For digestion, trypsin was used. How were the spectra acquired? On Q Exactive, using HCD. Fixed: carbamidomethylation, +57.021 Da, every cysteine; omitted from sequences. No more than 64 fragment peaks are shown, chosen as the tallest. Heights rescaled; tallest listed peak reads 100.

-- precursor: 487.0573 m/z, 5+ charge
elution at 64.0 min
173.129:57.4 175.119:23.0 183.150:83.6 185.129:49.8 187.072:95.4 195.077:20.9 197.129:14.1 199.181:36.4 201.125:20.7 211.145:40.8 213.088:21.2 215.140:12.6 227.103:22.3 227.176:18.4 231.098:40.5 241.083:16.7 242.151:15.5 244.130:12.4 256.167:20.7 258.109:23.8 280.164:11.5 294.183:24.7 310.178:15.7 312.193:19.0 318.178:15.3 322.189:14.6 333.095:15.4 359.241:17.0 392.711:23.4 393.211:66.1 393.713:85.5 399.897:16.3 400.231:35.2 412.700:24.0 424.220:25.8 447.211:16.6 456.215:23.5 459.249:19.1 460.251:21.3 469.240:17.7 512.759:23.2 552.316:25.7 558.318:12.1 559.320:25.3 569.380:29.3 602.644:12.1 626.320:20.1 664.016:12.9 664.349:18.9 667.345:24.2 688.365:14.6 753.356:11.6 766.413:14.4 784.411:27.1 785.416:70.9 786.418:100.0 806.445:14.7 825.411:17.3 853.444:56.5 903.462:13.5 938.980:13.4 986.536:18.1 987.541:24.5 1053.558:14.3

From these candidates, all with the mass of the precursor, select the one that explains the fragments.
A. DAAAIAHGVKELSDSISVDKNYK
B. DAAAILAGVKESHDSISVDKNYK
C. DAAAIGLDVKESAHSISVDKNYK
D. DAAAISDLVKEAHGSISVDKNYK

B, sequence DAAAILAGVKESHDSISVDKNYK. Match counts for b and y ions: 10 for A, 15 for B, 10 for C and 10 for D.

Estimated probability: 0.99
Peak labels: b2+ = 187.07 | y7+ = 853.44 | y3+ = 424.22 | y4+ = 552.32 | y5+ = 667.35 | b3+ = 258.11 | AAI internal = 256.17 | y17+++ = 626.32 | y18+++ iso1 = 664.35 | y14++ = 825.41 | y2+ = 310.18 | LAG internal = 242.15 | y6+ = 766.41 | y9+ = 1053.56 | y16++ = 903.46 | y17++ = 938.98 | y18+++ = 664.02 | y16+++ = 602.64